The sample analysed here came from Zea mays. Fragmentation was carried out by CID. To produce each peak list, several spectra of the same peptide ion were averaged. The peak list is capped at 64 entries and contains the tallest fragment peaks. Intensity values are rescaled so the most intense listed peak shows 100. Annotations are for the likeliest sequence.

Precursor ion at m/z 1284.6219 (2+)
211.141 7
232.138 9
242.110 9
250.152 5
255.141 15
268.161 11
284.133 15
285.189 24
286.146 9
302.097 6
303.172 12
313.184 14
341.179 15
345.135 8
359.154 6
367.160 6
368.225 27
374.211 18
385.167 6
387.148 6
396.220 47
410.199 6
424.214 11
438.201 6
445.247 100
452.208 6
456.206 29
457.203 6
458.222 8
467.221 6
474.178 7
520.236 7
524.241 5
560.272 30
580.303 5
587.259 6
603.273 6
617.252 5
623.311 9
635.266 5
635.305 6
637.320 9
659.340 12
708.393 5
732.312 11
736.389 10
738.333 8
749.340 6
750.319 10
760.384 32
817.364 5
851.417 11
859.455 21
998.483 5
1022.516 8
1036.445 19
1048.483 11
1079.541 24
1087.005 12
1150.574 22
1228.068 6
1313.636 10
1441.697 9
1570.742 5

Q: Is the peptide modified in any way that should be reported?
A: The answer is no.

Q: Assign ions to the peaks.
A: 211.141 (b2), 232.138 (y2), 242.110 (int. PSG), 250.152 (b3-H2O), 268.161 (b3), 286.146 (y3-NH3), 303.172 (y3), 341.179 (int. PSGV), 359.154 (int. SGVD), 368.225 (a4), 374.211 (y4), 396.220 (b4), 445.247 (y5), 456.206 (int. PSGVD), 457.203 (int. PSGVD isotope), 467.221 (int. PGQPS), 524.241 (int. PGQPSG), 560.272 (y6), 580.303 (b6), 603.273 (int. PSGVDF), 637.320 (b7), 659.340 (y7), 708.393 (a8), 736.389 (b8), 760.384 (y8), 851.417 (b9), 859.455 (y9), 998.483 (b10), 1022.516 (y10), 1079.541 (y11), 1087.005 (y21^2+), 1150.574 (y12), 1228.068 (y24^2+), 1313.636 (y13), 1441.697 (y14), 1570.742 (y15)

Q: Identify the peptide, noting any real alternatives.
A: LPGQPSGVDFEQYAGYVTVDAAAGR 99%